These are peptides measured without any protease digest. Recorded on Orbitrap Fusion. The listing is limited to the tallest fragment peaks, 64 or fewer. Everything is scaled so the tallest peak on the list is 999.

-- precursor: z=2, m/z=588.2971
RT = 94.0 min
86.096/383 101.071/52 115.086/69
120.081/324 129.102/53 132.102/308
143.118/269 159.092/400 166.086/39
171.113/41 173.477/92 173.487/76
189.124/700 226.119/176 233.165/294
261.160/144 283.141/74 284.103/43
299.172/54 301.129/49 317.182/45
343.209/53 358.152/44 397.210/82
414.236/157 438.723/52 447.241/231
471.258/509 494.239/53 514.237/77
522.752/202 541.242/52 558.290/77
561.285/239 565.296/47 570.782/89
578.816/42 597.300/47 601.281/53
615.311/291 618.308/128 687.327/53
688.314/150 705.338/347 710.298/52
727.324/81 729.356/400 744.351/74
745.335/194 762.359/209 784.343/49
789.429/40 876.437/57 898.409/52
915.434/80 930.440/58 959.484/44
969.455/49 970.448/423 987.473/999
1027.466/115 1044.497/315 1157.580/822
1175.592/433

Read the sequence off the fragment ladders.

Precursor neutral mass is 1174.580 Da (m/z 588.2971, charge state 2+).

Take water plus a proton (19.018) as the start and read the y series from the C-terminus:
y1 132.102: +113.084 = L/I
y2 189.124: +57.022 = G
y3 317.182: +128.058 = Q
y4 414.236: +97.054 = P
y5 471.258: +57.022 = G
y6 558.290: +87.032 = S
y7 615.311: +57.021 = G
y8 729.356: +114.045 = N
y9 915.434: +186.078 = W
The last y ion falls 260.15 short of MH+, which corresponds to a gap that fits F + L/I (order open)

With a proton (1.007) as the starting point, the b ladder from the N-terminus reads:
b2 261.160: +260.153 = a gap that fits F + L/I (order open)
b3 447.241: +186.081 = W
b4 561.285: +114.044 = N
b5 618.308: +57.023 = G
b6 705.338: +87.030 = S
b7 762.359: +57.021 = G
b9 987.473: +225.114 = a gap that fits P + Q (order open)
b10 1044.497: +57.024 = G
MH+ - H2O - last b ion: 113.08 = L/I

What the steps support is (260.153 Da)WNGSGPQGL; they leave the rest open. L stands for leucine or isoleucine, which have the same mass.

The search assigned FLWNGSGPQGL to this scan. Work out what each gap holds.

FL accounts for the 260.153 gap (calc. 260.152).
The whole peptide comes to 1174.577 Da, against 1174.580 measured.

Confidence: near certain
Identified fragments: 86.096 (imm. L/I) | 101.071 (imm. Q) | 120.081 (imm. F) | 132.102 (y1) | 159.092 (imm. W) | 171.113 (y2-H2O) | 189.124 (y2) | 226.119 (int. PQ) | 233.165 (a2) | 261.160 (b2) | 283.141 (int. GPQ) | 299.172 (y3-H2O) | 301.129 (int. WN) | 317.182 (y3) | 358.152 (int. WNG) | 397.210 (y4-NH3) | 414.236 (y4) | 447.241 (b3) | 471.258 (y5) | 558.290 (y6) | 561.285 (b4) | 597.300 (y7-H2O) | 601.281 (b5-NH3) | 615.311 (y7) | 618.308 (b5) | 687.327 (b6-H2O) | 688.314 (b6-NH3) | 705.338 (b6) | 729.356 (y8) | 744.351 (b7-H2O) | 745.335 (b7-NH3) | 762.359 (b7) | 898.409 (y9-NH3) | 915.434 (y9) | 969.455 (b9-H2O) | 970.448 (b9-NH3) | 987.473 (b9) | 1027.466 (b10-NH3) | 1044.497 (b10) | 1175.592 (prec)